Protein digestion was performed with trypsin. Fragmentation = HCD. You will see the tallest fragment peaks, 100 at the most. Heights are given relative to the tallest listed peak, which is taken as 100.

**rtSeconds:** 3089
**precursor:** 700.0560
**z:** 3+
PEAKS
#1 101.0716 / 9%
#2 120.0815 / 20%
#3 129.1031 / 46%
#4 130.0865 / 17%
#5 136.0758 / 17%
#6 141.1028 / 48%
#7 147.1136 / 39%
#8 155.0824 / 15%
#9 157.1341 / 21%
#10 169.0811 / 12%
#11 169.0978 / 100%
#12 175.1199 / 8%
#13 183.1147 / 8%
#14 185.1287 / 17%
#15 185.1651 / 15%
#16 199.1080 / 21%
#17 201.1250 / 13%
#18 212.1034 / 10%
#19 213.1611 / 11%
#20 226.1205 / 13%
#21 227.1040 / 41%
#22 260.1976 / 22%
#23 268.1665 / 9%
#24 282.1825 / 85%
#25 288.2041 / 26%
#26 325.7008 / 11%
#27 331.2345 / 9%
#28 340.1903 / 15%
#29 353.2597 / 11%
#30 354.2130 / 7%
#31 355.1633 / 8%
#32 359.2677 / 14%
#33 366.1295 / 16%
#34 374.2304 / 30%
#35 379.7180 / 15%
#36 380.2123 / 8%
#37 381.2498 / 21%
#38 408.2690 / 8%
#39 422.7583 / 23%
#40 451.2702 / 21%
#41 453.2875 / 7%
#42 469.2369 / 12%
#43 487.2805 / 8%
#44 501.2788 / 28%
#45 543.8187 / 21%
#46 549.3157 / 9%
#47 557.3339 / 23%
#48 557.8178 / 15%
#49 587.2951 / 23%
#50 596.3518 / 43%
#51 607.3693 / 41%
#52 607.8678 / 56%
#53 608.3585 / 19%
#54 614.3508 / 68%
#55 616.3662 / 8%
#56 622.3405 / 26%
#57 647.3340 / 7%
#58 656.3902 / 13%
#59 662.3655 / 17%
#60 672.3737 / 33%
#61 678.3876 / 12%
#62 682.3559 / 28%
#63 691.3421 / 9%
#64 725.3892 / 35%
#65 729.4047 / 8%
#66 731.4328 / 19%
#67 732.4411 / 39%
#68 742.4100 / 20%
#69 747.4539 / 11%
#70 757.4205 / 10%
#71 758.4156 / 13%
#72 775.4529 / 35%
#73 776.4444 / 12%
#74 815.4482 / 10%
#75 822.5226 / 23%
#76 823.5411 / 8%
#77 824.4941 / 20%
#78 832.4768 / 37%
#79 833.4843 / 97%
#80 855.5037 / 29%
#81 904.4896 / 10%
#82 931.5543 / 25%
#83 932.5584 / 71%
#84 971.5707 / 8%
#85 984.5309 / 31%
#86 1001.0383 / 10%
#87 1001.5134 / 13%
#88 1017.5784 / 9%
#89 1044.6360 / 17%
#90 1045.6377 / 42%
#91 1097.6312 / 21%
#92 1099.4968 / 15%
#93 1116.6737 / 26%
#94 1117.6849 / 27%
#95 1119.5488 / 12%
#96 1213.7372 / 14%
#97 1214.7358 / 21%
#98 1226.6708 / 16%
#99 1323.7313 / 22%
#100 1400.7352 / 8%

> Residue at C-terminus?
Lysine, K.

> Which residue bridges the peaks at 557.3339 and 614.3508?
The spacing comes out at 57.0169. That corresponds to glycine (G), residue mass 57.0215.

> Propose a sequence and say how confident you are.
PPQKPNLPELELQGPEALK (almost certain)

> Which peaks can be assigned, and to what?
{"101.0716": "imm(Q)", "129.1031": "y_1-H2O", "130.0865": "y_1-NH3", "147.1136": "y_1", "260.1976": "y_2", "331.2345": "y_3", "340.1903": "int LPE", "354.2130": "int PQK", "355.1633": "int GPEA", "379.7180": "b_7-NH3 2+", "451.2702": "b_4", "453.2875": "int KPNL", "501.2788": "b_9 2+", "549.3157": "y_10 2+", "557.3339": "y_5", "557.8178": "b_10 2+", "596.3518": "y_6-H2O", "614.3508": "y_6", "622.3405": "b_11 2+", "662.3655": "b_6", "725.3892": "y_7-NH3", "742.4100": "y_7", "747.4539": "a_7", "758.4156": "b_7-NH3", "775.4529": "b_7", "815.4482": "y_15-H2O 2+", "855.5037": "y_8", "984.5309": "y_9", "1001.0383": "y_18 2+", "1097.6312": "y_10", "1226.6708": "y_11", "1323.7313": "y_12"}